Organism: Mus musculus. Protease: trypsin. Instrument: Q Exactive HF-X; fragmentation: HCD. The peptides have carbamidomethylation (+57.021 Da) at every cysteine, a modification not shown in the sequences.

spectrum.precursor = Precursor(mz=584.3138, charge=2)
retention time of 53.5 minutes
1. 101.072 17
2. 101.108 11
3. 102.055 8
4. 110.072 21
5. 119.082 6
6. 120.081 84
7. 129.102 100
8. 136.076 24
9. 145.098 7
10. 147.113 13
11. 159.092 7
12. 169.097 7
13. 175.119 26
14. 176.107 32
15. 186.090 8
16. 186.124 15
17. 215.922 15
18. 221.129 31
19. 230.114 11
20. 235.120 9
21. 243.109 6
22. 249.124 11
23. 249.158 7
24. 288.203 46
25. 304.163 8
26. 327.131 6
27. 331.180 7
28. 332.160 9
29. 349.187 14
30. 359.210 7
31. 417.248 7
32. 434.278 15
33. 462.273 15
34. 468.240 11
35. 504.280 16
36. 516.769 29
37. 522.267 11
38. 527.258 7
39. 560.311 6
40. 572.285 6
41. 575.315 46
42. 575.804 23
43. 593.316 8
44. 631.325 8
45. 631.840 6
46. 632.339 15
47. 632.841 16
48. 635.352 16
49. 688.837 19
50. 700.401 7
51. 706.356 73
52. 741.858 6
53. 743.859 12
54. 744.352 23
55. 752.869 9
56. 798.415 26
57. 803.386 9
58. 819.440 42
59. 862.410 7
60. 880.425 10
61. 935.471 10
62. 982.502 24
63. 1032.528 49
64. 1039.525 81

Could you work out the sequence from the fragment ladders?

The precursor at m/z 584.3138 with charge 2+ has a neutral mass of 1166.613 Da.

The y series goes from the C-terminus, and its starting value is water plus a proton (19.018):
y1 175.119: +156.101 = R
y2 288.203: +113.084 = L/I
y3 417.248: +129.045 = E
y4 504.280: +87.032 = S
y5 575.315: +71.035 = A
y6 706.356: +131.041 = M
y7 819.440: +113.084 = L/I
y8 982.502: +163.062 = Y
y9 1039.525: +57.023 = G
From the last y ion to the whole peptide (MH+): 128.10 = K

We read the b series from the N-terminus, starting from a proton (1.007):
b2 186.124: +185.117 = a mass that would fit G + K
b3 349.187: +163.063 = Y
b4 462.273: +113.086 = L/I
b5 593.316: +131.043 = M
b? 880.425: +287.109 = a mass that would fit T + W
Mass difference, last b ion to MH+ minus H2O: 269.18 = a mass that would fit L/I + R

With a calculated mass of 1166.612 Da, KGYIMASELR is the matched peptide. The mass differences alone cannot distinguish L from I.

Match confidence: 99%
Assigned peaks: 1039.53: y9, 706.36: y6, 575.32: y5, 288.20: y2, 819.44: y7, 175.12: y1, 982.50: y8, 136.08: Y immonium, 575.80: prec-NH3^2, 504.28: y4, 462.27: b4, 186.12: b2, 434.28: a4, 349.19: b3, 101.11: a1, 880.43: b8, 332.16: b3-NH3, 102.06: E immonium, 593.32: b5, 417.25: y3, 331.18: b3-H2O, 862.41: b8-H2O, 169.10: b2-NH3
Probable second peptide in the scan: FTQDTQPHYIYSPR (3+, m/z 584.95): 249.12: b2, 522.27: y4, 635.35: y5, 798.42: y6, 935.47: y7, 1032.53: y8